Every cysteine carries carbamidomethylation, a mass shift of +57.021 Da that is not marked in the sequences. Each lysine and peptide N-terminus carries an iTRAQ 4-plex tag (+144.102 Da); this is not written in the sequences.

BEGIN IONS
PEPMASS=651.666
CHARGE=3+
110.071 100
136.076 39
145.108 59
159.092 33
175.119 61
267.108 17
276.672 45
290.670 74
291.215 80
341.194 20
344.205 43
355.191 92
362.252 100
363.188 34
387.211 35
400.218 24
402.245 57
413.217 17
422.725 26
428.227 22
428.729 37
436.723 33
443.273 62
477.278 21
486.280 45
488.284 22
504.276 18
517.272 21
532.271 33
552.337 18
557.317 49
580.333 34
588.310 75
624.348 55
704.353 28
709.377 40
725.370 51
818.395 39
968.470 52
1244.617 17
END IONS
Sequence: AQVHEYLGWHADNIR, 0.99
Molecular formula: C85[13C]3H129N26[15N]O24; Calculated mass: 1951.9775 Da; Intensity explained: 60%; Backbone bonds with an ion: 11 of 14; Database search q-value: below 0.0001; From protein: Glutathione S-transferase theta-2 (Gstt2, Q61133); Protein positions: 93-107; Species: Mus musculus; Residues the ladder does not order: A1-Q2, G8-W9, N13-I14
Annotated peaks: Imm-H (110.071), Imm-Y (136.076), intact tag (145.108), Imm-W (159.092), y1 (175.119), int HE (267.108), b4^2 (290.670), b2 (344.205), b5^2 (355.191), y6^2 (363.188), y3 (402.245), b6^2 (436.723), b3 (443.273), y4 (517.272), y9-H2O^2 (532.271), a4 (552.337), b4 (580.333), y5 (588.310), b5 (709.377), y6 (725.370), y8 (968.470), y10 (1244.617)

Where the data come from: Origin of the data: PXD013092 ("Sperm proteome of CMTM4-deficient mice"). The sample was taken from Mus musculus. Sample conditions: material: sperm; itraq mix: Cmtm4 knockout and wild type. The peptides come from proteins digested with trypsin. Instrument: Q Exactive.